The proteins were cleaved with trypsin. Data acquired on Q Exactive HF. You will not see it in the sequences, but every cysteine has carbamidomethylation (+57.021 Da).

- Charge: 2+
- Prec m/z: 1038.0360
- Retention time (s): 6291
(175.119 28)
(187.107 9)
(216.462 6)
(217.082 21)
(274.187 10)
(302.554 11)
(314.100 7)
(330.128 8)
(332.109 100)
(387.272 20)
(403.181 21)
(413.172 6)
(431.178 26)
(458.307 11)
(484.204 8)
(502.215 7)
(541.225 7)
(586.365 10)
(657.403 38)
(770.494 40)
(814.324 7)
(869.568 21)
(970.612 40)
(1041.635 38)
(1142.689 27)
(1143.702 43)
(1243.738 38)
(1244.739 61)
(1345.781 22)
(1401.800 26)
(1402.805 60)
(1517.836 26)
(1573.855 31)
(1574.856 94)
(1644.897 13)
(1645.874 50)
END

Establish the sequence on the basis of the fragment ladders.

With a charge of 2+, the precursor at m/z 1038.0360 amounts to 2074.057 Da as a neutral molecule.

From the C-terminus, the y series, with water plus one proton (19.018) as its origin:
y1 175.119: +156.101 = R
y2 274.187: +99.068 = V
y3 387.272: +113.085 = L/I
y4 458.307: +71.035 = A
y5 586.365: +128.058 = Q
y6 657.403: +71.038 = A
y7 770.494: +113.091 = L/I
y9 970.612: +200.118 = a gap that fits L/I + S, or T + V (order open)
y10 1041.635: +71.023 = A
y11 1142.689: +101.054 = T
y12 1243.738: +101.049 = T
y14 1401.800: +158.062 = a gap that fits A + S, or G + T (order open)
y16 1573.855: +172.055 = a gap that fits D + G (order open)
y17 1644.897: +71.042 = A
Beyond the last y ion, up to the whole peptide (MH+): 430.17 = residues left unassigned

b series, reading in from the N-terminus, initial value a proton (1.007):
b2 217.082: +216.075 = a gap that fits D + T, or E + S (order open)
b3 332.109: +115.027 = D
b4 431.178: +99.069 = V
b5 502.215: +71.037 = A

From these steps alone: <216.075>DVA<172.055><158.062>TTA<200.118>LAQALVR. Each L may be isoleucine.

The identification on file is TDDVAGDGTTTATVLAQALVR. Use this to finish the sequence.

216.075 Da is TD, whose residues add up to 216.075.
172.055 Da is GD, whose residues add up to 172.048.
158.062 Da is GT, whose residues add up to 158.069.
200.118 Da is TV, whose residues add up to 200.116.
Whole peptide: calculated 2074.054 Da, measured 2074.057.

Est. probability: 99%
Fragment annotation: [(175.12, "y1"), (217.08, "b2"), (274.19, "y2"), (314.10, "b3-H2O"), (330.13, "int. DDV"), (332.11, "b3"), (387.27, "y3"), (403.18, "a4"), (431.18, "b4"), (458.31, "y4"), (484.20, "b5-H2O"), (502.22, "b5"), (541.23, "b6-H2O"), (586.37, "y5"), (657.40, "y6"), (770.49, "y7"), (814.32, "b9-H2O"), (970.61, "y9"), (1041.64, "y10"), (1142.69, "y11"), (1243.74, "y12"), (1401.80, "y14"), (1573.86, "y16"), (1644.90, "y17")]